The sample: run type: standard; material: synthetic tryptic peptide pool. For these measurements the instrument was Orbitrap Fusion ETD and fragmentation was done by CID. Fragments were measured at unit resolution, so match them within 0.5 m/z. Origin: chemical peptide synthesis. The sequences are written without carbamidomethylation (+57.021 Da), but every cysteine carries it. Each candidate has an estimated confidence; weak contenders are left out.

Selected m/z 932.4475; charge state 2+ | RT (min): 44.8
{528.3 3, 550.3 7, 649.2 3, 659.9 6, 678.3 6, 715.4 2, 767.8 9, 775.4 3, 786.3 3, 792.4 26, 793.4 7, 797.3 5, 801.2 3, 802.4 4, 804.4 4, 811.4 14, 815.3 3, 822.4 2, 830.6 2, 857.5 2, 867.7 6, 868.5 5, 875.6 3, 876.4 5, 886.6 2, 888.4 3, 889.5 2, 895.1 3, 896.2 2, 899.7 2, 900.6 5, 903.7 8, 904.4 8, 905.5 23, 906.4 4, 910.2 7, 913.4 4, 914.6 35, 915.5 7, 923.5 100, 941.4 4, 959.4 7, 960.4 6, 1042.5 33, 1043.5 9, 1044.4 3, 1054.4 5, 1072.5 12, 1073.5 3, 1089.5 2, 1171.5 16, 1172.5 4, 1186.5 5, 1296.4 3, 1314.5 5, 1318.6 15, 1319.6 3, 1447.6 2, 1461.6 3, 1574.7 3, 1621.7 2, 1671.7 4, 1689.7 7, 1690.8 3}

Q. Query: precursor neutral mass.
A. Applying (m/z − 1.00728) × 2 yields 1862.880 Da.

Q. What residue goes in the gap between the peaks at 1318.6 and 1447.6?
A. The difference is 129.0, which corresponds to glutamate (E), residue mass 129.0.

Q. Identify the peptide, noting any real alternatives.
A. {"ELSSEFEHLNQFLDR": "confident, 99%"}

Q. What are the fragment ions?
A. y4 = 550.3 | y5 = 678.3 | y6 = 792.4 | y7 = 905.5 | y8 = 1042.5 | y9 = 1171.5 | y10 = 1318.6 | y10++ = 659.9 | y11 = 1447.6 | y12++ = 767.8 | y13 = 1621.7 | y13++ = 811.4 | b7 = 822.4 | b8 = 959.4 | b9 = 1072.5 | b10 = 1186.5 | b11 = 1314.5 | b12 = 1461.6 | b13 = 1574.7 | b14 = 1689.7 | y6-NH3 = 775.4 | y7-NH3 = 888.4 | b7-H2O = 804.4 | b8-H2O = 941.4 | b9-H2O = 1054.4 | b14-H2O = 1671.7 | precursor-H2O++ = 923.5 | y6 isotope = 793.4 | y7 isotope = 906.4 | y8 isotope = 1043.5 | b9 isotope = 1073.5 | y9 isotope = 1172.5 | y10 isotope = 1319.6 | b14 isotope = 1690.8

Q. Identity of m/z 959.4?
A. m/z 959.4 is assigned as b8, that is, the first 8 residues (ELSSEFEH), charge 1+.